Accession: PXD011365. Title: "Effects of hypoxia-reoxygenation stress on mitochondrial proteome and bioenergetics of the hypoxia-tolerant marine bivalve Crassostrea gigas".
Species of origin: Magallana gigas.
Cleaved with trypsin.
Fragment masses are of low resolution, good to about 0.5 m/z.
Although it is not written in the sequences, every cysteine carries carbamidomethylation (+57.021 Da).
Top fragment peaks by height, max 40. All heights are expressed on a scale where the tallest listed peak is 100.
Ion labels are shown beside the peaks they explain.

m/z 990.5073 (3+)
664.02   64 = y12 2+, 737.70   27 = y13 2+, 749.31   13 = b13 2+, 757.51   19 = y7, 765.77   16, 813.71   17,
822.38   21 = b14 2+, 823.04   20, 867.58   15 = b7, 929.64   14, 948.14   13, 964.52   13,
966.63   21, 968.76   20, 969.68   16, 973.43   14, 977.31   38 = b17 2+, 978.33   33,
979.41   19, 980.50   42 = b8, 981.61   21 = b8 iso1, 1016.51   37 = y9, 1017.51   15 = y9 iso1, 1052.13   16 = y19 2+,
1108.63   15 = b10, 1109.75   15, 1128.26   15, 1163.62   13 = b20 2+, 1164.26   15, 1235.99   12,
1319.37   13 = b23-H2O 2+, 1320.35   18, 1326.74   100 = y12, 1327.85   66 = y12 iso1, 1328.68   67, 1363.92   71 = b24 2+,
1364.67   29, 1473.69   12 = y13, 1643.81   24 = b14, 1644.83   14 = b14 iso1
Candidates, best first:
- HNNLIQFIGACLDFPNVCVLTEVAPK: 90%
Modified residues: only the fixed ones
Precursor error: +2.1 ppm
Intensity explained: 63%
Cleavages seen: 9 of 25
Residues the ladder does not order: H1-F7, G9-A10, C11-D13, P15-V17, C18-V19, T21-A24, P25-K26